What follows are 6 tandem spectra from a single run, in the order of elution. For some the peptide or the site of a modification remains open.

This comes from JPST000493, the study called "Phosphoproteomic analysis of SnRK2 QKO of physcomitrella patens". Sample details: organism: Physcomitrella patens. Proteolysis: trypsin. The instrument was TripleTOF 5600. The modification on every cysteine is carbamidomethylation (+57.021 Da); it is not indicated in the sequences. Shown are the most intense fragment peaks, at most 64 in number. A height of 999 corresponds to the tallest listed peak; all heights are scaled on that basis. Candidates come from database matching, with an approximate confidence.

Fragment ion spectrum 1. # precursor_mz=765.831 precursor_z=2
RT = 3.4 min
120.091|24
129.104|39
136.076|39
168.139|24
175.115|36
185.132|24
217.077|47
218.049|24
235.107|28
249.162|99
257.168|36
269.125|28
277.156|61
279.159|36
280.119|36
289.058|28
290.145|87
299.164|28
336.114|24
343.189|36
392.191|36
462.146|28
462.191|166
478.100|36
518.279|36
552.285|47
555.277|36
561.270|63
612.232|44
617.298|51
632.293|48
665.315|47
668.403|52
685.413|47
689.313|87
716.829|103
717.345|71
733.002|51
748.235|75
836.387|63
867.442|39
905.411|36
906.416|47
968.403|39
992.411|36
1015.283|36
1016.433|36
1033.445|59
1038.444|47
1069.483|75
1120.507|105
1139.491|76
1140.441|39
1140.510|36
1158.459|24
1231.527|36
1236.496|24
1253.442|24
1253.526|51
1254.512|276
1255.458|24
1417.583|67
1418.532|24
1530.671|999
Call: ALQSQS(+79.97)FGAVGDDR
Certainty: more likely than not, 65%
Alternative assignments: ALQS(+79.97)QSFGAVGDDR, less likely, 30%
These differ only in where the modification sits.
Fragment annotation (top candidate): 185.13 b2, 290.15 y2, 462.19 y4, 561.27 y5, 632.29 y6, 689.31 y7, 836.39 y8, 905.41 y9-H3PO4, 1069.48 b10, 1120.51 y11-H3PO4

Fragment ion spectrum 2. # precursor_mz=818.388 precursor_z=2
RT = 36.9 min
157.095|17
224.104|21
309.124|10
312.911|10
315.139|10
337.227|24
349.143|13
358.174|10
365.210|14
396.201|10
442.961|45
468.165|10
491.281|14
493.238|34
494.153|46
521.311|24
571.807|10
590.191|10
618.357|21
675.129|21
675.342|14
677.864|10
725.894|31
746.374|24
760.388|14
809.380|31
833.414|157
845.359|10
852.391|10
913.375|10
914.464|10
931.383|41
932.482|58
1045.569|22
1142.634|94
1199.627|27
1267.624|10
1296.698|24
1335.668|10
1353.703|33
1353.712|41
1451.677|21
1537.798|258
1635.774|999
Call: SPGPGPLVSALS(+79.97)GSSSR
Certainty: about even, 55%
Alternative assignments: SPGPGPLVSALSGSSS(+79.97)R, less likely, 15%; SPGPGPLVSALSGSS(+79.97)SR, less likely, 15%; SPGPGPLVSALSGS(+79.97)SSR, less likely, 10%
These differ only in where the modification sits.
Fragment annotation (top candidate): 157.10 a2, 224.10 b3-H2O, 493.24 b6, 571.81 y12-H3PO4++, 675.34 y7-H3PO4, 725.89 y16-H3PO4++, 746.37 y8-H3PO4, 809.38 parent-H2O++, 833.41 y9-H3PO4, 913.38 y9-H2O, 931.38 y9, 932.48 y10-H3PO4, 1045.57 b12-H3PO4, 1142.63 y12-H3PO4, 1199.63 y13-H3PO4, 1296.70 y14-H3PO4, 1353.71 y15-H3PO4, 1451.68 y15, 1635.77 parent

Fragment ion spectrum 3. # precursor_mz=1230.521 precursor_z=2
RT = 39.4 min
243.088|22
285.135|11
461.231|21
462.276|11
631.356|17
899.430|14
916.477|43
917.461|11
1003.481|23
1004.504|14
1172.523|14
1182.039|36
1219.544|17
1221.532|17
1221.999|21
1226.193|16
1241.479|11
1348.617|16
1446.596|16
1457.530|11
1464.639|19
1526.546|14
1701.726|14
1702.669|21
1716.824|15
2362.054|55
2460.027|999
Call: GSGEDSLLS(+79.97)ADESESPTSGLNAEK
Certainty: about even, 40%
Alternative assignments: GSGEDS(+79.97)LLSADESESPTSGLNAEK, less likely, 25%; GS(+79.97)GEDSLLSADESESPTSGLNAEK, less likely, 20%
These differ only in where the modification sits.
Fragment annotation (top candidate): 461.23 y4, 899.43 y9-NH3, 916.48 y9, 1221.53 parent-H2O++, 1222.00 parent-NH3++, 1241.48 b12, 1348.62 y13, 1446.60 b15-H3PO4, 1457.53 b14, 1526.55 b15-H2O, 1716.82 y17-H3PO4, 2460.03 parent

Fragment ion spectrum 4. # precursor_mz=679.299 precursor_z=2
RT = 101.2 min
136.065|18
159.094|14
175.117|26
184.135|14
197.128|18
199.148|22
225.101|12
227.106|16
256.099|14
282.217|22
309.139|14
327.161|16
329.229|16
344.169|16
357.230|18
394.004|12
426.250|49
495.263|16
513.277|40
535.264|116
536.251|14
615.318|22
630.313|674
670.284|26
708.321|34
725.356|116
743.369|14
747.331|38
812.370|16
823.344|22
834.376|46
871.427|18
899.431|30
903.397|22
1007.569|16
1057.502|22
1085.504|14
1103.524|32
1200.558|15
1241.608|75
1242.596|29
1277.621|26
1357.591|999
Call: RSLS(+79.97)SPDSSWR
Certainty: highly likely, 95%
Stretches of unproven order: R1-L3, S8-W10
Fragment annotation: 159.09 imm W, 175.12 y1, 329.23 a3, 344.17 y2-NH3, 357.23 b3, 426.25 b4-H3PO4, 513.28 b5-H3PO4, 535.26 y4, 630.31 parent-H3PO4++, 670.28 parent-H2O++, 708.32 b6, 725.36 b7-H3PO4, 747.33 y6, 823.34 b7, 834.38 y7, 899.43 b9-H3PO4, 903.40 y8-H3PO4, 1085.50 b10-H3PO4, 1103.52 y10-H3PO4, 1357.59 parent

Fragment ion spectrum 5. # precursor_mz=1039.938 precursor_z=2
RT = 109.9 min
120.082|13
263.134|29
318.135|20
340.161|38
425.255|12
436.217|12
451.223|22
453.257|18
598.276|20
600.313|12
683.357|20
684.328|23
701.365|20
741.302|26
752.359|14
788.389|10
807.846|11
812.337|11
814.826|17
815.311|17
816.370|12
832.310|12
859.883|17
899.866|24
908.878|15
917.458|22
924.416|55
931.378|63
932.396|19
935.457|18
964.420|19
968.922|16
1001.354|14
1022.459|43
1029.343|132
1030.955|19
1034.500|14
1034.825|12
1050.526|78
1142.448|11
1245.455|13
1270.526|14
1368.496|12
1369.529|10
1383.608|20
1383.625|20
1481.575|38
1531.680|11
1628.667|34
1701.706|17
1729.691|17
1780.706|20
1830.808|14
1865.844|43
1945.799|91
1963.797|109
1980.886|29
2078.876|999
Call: S(+79.97)YSNM(+15.99)HNVPNQLFTSFP
Certainty: more likely than not, 65%
Alternative assignments: SYS(+79.97)NM(+15.99)HNVPNQLFTSFP, less likely, 35%
These differ only in where the modification sits.
Fragment annotation (top candidate): 120.08 imm F, 263.13 y2, 340.16 internal-PNQ, 451.22 y4, 598.28 y5, 600.31 internal-PNQLF, 741.30 b12++, 814.83 b13++, 816.37 b14-H3PO4++, 832.31 b7-H3PO4, 859.88 b15-H3PO4++, 899.87 b15-H2O++, 908.88 b15++, 931.38 b8-H3PO4, 935.46 y8-H2O, 1001.35 a8, 1029.34 b8, 1050.53 y9, 1142.45 b10-H3PO4, 1270.53 b11-H3PO4, 1368.50 b11, 1383.61 b12-H3PO4, 1481.58 b12, 1628.67 b13, 1701.71 a14, 1729.69 b14, 1865.84 b16-H3PO4, 1945.80 b16-H2O, 1963.80 b16

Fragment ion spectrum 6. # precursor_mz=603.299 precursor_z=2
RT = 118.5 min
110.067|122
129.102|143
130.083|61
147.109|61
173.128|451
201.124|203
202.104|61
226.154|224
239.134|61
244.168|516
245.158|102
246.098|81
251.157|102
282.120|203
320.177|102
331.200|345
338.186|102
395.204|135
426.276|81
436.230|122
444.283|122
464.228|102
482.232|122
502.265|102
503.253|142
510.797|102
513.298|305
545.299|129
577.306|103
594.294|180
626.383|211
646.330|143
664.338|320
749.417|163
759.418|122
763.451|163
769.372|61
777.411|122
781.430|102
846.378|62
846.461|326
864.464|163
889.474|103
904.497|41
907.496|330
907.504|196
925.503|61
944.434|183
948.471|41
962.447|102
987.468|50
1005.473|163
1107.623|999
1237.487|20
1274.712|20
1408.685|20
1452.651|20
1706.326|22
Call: SLGSHLS(+79.97)LSPK
Certainty: almost certain, 98%
Stretches of unproven order: S1-L2, S4-H5, L6-S7, P10-K11
Fragment annotation: 129.10 y1-H2O, 173.13 a2, 201.12 b2, 226.15 y2-H2O, 244.17 y2, 282.12 internal-GSH, 331.20 y3, 338.19 internal-SHL, 395.20 internal-LGSH, 426.28 y4-H2O, 444.28 y4, 464.23 b5-H2O, 482.23 b5, 510.80 y10-H3PO4++, 513.30 y5-H3PO4, 577.31 b6-H2O, 594.29 parent-H2O++, 626.38 y6-H3PO4, 664.34 b7-H3PO4, 763.45 y7-H3PO4, 777.41 b8-H3PO4, 864.46 b9-H3PO4, 907.50 y9-H3PO4, 944.43 b9-H2O, 948.47 y8, 962.45 b9, 987.47 y9-H2O, 1005.47 y9